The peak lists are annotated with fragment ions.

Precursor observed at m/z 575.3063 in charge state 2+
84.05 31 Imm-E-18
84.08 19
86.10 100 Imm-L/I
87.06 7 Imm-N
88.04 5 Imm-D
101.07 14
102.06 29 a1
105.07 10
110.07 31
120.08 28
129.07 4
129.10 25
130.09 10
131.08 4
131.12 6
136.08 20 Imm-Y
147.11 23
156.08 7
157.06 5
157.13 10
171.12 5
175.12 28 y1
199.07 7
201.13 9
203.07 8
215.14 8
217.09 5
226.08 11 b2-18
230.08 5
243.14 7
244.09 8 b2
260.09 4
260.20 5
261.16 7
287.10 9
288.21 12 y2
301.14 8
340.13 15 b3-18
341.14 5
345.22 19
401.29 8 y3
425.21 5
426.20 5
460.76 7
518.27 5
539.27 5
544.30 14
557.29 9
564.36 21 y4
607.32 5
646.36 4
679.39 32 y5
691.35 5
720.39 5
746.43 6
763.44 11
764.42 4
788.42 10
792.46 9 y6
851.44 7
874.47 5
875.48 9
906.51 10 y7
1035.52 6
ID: ENNLDYIIR
Confidence: secure
Precursor error: +13.4 ppm
Explained intensity: 44%
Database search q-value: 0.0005
Source protein: Serine/threonine-protein phosphatase 5 (PPP5C, P53041)
Taxon: Homo sapiens
Observed mass: 1148.598 Da

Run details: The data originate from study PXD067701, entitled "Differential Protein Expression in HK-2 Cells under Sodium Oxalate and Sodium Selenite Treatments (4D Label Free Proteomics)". The sample was sourced from Homo sapiens. Sample conditions: strain: HK-2; material: cells. Cleavage enzyme: trypsin. MS/MS on Q Exactive, fragmentation by HCD.